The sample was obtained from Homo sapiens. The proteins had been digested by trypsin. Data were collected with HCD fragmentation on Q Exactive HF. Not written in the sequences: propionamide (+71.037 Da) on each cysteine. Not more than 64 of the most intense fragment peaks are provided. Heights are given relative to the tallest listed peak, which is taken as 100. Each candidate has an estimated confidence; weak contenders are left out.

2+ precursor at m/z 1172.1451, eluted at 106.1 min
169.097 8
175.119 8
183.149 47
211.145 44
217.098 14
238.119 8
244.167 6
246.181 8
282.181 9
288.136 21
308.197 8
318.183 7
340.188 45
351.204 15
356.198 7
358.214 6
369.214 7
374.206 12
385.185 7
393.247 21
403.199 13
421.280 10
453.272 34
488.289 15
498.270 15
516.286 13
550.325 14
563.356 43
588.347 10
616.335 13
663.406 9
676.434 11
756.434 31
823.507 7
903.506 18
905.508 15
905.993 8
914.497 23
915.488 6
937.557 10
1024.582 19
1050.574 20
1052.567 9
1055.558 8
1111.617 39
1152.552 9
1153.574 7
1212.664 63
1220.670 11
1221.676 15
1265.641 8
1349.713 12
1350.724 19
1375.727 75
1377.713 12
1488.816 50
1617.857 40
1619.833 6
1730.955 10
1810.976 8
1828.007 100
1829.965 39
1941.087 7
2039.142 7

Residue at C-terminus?
The residue is lysine (K).

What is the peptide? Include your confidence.
#1 FSAPLPLELYTSSNFIGLFVK: high

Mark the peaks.
169.097 int. AP; 183.149 int. PL-CO; 211.145 int. PL; 217.098 b2-H2O; 246.181 y2; 282.181 int. APL; 288.136 b3-H2O; 308.197 int. PLP; 318.183 int. FIG; 340.188 int. PLE; 369.214 int. SAPL; 385.185 b4-H2O; 393.247 y3; 403.199 b4; 421.280 int. PLPL; 453.272 int. LPLE; 488.289 a5; 498.270 b5-H2O; 516.286 b5; 550.325 int. PLPLE; 563.356 y5; 616.335 int. PLELY; 663.406 int. PLPLEL; 676.434 y6; 823.507 y7; 905.508 y16-H2O 2+; 905.993 y16-NH3 2+; 914.497 y16 2+; 937.557 y8; 1024.582 y9; 1111.617 y10; 1212.664 y11; 1375.727 y12; 1488.816 y13; 1617.857 y14; 1730.955 y15; 1810.976 y16-NH3; 1828.007 y16; 1941.087 y17